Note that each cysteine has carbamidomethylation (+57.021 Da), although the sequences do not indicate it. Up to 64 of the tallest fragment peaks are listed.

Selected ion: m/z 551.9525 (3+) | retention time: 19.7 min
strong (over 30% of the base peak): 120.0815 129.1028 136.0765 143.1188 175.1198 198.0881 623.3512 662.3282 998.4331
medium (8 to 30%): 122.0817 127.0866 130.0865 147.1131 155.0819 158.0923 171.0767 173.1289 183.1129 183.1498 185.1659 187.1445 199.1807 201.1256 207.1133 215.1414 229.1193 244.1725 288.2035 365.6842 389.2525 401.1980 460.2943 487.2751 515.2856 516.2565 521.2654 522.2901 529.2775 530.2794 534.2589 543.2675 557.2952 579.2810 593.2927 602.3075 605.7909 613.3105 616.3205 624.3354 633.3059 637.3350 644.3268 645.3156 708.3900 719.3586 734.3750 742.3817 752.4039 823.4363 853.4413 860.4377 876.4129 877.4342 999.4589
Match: HVHLENATEYATLR (secure, 99%)
PTMs: none; Monoisotopic mass: 1652.8271 Da; Matched intensity: 31%; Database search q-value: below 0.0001; Order not shown by the fragments: H1-L4
Fragment assignments: 136.0765: imm(Y), 158.0923: y1-NH3, 175.1198: y1, 288.2035: y2, 365.6842: b6 2+, 389.2525: y3, 401.1980: b7 2+, 460.2943: y4, 487.2751: b4, 516.2565: b9 2+, 616.3205: b5, 623.3512: y5, 633.3059: b11 2+, 734.3750: y6-H2O, 752.4039: y6, 853.4413: y7

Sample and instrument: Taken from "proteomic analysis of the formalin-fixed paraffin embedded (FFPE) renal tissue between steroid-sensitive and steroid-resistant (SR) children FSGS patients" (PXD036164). The sample comes from Homo sapiens. Sample details: material: kidney biopsy, formalin-fixed paraffin-embedded; clinical group: focal segmental glomerulosclerosis (children). The protease used was trypsin. The instrument was Q Exactive HF, and the fragmentation method was HCD.